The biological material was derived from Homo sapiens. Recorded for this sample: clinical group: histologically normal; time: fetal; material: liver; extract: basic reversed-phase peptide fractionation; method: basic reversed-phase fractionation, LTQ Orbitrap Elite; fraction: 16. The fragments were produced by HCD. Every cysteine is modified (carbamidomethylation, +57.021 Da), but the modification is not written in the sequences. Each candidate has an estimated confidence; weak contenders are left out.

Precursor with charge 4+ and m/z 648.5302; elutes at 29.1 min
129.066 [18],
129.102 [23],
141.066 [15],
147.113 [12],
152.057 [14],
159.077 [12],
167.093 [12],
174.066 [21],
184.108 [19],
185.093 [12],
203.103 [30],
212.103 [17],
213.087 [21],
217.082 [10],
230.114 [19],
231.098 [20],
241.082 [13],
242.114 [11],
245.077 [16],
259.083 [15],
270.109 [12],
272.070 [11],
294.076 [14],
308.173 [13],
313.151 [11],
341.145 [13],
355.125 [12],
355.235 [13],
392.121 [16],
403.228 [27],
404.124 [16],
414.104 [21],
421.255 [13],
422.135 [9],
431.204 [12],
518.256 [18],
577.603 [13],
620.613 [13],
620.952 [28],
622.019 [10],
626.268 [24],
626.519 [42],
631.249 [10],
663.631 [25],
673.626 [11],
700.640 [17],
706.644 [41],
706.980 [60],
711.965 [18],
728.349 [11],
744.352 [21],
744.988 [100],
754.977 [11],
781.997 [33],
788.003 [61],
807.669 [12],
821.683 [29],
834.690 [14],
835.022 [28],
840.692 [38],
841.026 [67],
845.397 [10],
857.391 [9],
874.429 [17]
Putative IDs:
* AGTEDEEEEEEGRRETPEDREV - 0.99
Formula: C101H159N31O49
Error: +0.5 ppm
Bonds covered: 12 of 21
Protein: Proteasome assembly chaperone 1 (PSMG1, O95456)
Protein positions: 16-37
Taxon: Homo sapiens
Observed mass: 2590.092 Da
Assignments:
y_3	403.228
y_4	518.256
y_6	744.352
y_7	845.397
y_14³⁺	577.603
y_15³⁺	620.613
y_16³⁺	663.631
y_17³⁺	706.644
y_18³⁺	744.988
y_19³⁺	788.003
y_20³⁺	821.683
y_21³⁺	840.692
b_2	129.066
b_3	230.114
y_12-NH3²⁺	728.349
y_14-NH3²⁺	857.391
b_3-H2O	212.103
b_4-H2O	341.145
y_17³⁺ isotope	706.980
y_21³⁺ isotope	841.026